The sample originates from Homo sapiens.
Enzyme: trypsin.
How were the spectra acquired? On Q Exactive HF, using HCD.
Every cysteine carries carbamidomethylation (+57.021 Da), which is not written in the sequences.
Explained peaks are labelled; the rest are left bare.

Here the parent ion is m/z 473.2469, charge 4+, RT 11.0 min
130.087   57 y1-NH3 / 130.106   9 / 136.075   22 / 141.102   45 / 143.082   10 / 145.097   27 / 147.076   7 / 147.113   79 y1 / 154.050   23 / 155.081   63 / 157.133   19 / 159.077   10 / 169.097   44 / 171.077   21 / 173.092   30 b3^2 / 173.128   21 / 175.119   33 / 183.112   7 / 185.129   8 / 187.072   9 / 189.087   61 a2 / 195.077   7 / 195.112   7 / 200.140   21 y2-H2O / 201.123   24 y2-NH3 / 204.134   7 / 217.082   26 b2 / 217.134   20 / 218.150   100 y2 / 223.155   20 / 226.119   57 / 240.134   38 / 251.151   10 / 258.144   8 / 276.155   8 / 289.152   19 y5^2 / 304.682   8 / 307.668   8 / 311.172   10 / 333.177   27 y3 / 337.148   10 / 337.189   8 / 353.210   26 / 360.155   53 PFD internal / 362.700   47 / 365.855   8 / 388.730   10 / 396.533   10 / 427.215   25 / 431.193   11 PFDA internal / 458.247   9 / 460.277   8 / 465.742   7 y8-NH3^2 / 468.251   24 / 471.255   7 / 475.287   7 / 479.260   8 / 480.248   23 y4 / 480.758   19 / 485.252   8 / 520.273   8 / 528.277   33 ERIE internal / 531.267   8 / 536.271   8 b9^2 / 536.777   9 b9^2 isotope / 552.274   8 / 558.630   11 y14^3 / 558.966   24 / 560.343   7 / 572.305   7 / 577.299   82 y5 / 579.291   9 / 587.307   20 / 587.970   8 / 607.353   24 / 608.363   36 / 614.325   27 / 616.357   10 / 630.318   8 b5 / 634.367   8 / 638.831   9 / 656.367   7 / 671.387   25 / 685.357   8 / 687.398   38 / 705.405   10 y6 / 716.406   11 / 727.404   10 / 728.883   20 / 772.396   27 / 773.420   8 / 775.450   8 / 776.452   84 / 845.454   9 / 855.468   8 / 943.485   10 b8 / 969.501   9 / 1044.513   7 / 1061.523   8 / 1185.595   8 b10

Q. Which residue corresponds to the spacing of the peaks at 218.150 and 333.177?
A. The separation is 115.027, consistent with aspartate (D) at residue mass 115.027.

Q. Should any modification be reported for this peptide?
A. Negative.

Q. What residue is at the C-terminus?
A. Lysine (K)

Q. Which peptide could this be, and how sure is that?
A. SEKERIEAQNKPFDAK (confident)